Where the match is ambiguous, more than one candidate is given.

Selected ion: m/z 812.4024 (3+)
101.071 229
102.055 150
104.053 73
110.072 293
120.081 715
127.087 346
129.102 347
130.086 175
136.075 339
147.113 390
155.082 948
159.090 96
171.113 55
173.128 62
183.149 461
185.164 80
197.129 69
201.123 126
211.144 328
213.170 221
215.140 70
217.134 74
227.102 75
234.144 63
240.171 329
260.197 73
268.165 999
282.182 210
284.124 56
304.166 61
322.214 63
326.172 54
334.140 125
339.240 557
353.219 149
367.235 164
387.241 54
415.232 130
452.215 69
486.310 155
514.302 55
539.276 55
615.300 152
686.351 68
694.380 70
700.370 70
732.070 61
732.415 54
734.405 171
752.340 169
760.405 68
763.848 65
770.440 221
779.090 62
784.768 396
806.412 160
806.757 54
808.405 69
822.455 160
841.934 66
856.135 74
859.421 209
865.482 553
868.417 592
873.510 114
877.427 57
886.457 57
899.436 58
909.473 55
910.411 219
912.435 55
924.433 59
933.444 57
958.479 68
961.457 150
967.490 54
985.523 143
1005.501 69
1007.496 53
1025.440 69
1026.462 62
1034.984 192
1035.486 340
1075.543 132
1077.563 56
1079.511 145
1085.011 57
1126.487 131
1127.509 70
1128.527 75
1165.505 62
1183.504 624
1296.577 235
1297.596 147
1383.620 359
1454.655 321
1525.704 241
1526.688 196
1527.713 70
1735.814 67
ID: GPLVFGEPIAASLGTDGTHYW[Dioxidation]SK
How sure: probable
Mods: dioxidation on W21
Chemical formula: C111H163N27O35
Theoretical neutral mass: 2434.1805 Da
Error: +2.0 ppm
Explained intensity: 69%
Bonds covered: 17 of 22
Observed mass: 2434.185 Da
Residues whose order the peaks leave open: G1-P2, G6-E7, P8-I9, G17-T18, H19-Y20
Assignments: imm. E = 102.055, imm. H = 110.072, imm. F = 120.081, a2 = 127.087, y1-18 = 129.102, y1-17 = 130.086, imm. Y = 136.075, y1 = 147.113, b2 = 155.082, imm. W = 159.090, internal-LG = 171.113, internal-SL-28 = 173.128, internal-PL-28 = 183.149, internal-SL = 201.123, internal-PL = 211.144, internal-EP = 227.102, y2 = 234.144, a3 = 240.171, b3 = 268.165, internal-PIA = 282.182, internal-GEP = 284.124, internal-VFG = 304.166, internal-FGE = 334.140, a4 = 339.240, internal-PIAA = 353.219, b4 = 367.235, y3 = 452.215, a5 = 486.310, b5 = 514.302, b7 = 700.370, y5 = 752.340, parent-18^3 = 806.412, y16-18^2 = 859.421, y16^2 = 868.417, y7 = 910.411, y17-17^2 = 924.433, y18^2 = 961.457, y8 = 1025.440, y19-17^2 = 1026.462, y19^2 = 1034.984, y19^2 13C = 1035.486, y9 = 1126.487, y10-18 = 1165.505, y10 = 1183.504, y11 = 1296.577, y12 = 1383.620, y13 = 1454.655, y14 = 1525.704, y16 = 1735.814

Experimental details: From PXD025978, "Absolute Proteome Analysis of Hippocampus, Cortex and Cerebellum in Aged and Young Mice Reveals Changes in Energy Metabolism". Origin (species): Mus musculus. Sample conditions: strain: C57BL/10J; extract: SDS lysate, MED FASP LysC and trypsin digest. The protease here was trypsin. Precursors were fragmented using HCD; instrument: Q Exactive HF.